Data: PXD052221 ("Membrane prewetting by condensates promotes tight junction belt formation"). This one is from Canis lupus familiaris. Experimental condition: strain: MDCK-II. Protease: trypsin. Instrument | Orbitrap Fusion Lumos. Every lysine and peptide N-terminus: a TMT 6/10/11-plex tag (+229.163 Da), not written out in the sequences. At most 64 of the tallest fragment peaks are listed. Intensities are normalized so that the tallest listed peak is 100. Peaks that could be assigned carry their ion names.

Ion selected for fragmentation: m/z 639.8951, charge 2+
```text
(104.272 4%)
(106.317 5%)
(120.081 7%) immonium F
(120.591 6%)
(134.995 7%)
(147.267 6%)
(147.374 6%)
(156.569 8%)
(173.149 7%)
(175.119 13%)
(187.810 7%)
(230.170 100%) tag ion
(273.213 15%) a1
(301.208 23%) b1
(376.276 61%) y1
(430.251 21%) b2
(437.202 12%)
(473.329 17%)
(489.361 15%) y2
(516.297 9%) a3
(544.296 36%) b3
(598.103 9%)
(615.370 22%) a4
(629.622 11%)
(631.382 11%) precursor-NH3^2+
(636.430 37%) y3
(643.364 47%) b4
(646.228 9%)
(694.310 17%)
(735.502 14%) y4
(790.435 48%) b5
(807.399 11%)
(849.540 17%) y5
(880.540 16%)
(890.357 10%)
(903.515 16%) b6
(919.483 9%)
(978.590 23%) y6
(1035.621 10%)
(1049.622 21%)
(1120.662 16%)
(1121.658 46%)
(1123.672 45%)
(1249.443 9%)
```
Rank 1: AENVFLK [0.99]
Modified residues: only the fixed ones; Monoisotopic mass: 1277.7749 Da; Error: +0.6 ppm; Explained intensity: 61%; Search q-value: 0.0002; Observed mass: 1277.776 Da; Order not shown by the fragments: none